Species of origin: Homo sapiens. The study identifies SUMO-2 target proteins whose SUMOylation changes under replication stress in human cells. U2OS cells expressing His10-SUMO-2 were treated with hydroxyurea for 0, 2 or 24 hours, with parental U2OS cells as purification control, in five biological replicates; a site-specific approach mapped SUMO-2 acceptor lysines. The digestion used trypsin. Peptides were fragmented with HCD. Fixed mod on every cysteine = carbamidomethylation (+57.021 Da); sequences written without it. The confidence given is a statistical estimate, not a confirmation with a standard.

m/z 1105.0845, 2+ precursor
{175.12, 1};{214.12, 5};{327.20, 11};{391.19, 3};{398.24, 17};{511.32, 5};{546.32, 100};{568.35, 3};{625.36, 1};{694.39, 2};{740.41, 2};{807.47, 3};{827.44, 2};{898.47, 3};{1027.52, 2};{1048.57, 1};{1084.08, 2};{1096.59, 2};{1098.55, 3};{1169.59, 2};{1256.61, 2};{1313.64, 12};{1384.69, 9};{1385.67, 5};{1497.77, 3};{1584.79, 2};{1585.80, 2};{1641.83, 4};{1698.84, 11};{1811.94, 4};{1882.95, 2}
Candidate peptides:
1. (carb)-AVLALGGSLAGSAAEASHLVTDR (prob. 99%)
Modified residues: carbamylation on the N-terminus | Precursor error: +2.1 ppm | Matched intensity: 51% | Taxon: Homo sapiens | Observed mass: 2208.154 Da | Order taken from the database: A1-V2, H18-V20, T21-D22
Fragment ions: y1 (175.12) | b2 (214.12) | b3 (327.20) | y3 (391.19) | b4 (398.24) | b5 (511.32) | b6 (568.35) | b7 (625.36) | b8-18 (694.39) | y6 (740.41) | b9-18 (807.47) | y7 (827.44) | y8 (898.47) | y9 (1027.52) | y10 (1098.55) | y11 (1169.59) | y12 (1256.61) | y13 (1313.64) | y14 (1384.69) | y15 (1497.77) | y16 (1584.79) | y16 isotope (1585.80) | y17 (1641.83) | y18 (1698.84) | y19 (1811.94) | y20 (1882.95)